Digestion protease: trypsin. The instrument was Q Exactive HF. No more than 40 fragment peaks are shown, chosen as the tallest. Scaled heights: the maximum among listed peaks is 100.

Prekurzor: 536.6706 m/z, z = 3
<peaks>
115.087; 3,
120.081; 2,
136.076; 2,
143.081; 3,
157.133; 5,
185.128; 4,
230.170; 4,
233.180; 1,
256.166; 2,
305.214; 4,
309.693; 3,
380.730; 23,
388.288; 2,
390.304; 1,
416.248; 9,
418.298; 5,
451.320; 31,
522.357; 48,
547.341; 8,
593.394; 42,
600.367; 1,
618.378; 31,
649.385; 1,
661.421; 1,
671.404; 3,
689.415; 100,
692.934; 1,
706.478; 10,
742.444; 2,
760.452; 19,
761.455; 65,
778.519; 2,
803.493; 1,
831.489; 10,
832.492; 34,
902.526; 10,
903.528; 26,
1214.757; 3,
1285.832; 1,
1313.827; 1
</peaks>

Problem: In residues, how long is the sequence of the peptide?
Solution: Peptide length = 11 residues.

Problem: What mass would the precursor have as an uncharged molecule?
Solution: (m/z − 1.00728) × 3 = 1606.990 Da.

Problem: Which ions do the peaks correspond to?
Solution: y(1) at 451.32, y(2) at 522.36, y(3) at 593.39, y(4) at 706.48, b(1) at 418.30, b(2) at 547.34, b(3) at 618.38, b(4) at 689.42, b(5) at 760.45, b(6) at 831.49, b(7) at 902.53, b(3)-H2O at 600.37, b(4)-H2O at 671.40, b(5)-H2O at 742.44, a(1) at 390.30, a(4) at 661.42, a(6) at 803.49, int. AA-CO at 115.09, int. AA at 143.08, int. AL-CO at 157.13, int. AL at 185.13, int. AAL at 256.17, intact tag at 305.21

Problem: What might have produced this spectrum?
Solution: [TMTpro]-LEAAAAALAAK[TMTpro] (confidence 99%)

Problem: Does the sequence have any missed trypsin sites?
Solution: None.

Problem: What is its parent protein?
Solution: Large ribosomal subunit protein uL4 (Rpl4, P50878), residues 354 to 364; it is shared, with other genes numbering 1.

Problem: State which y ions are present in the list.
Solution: y1, y2, y3 and y4.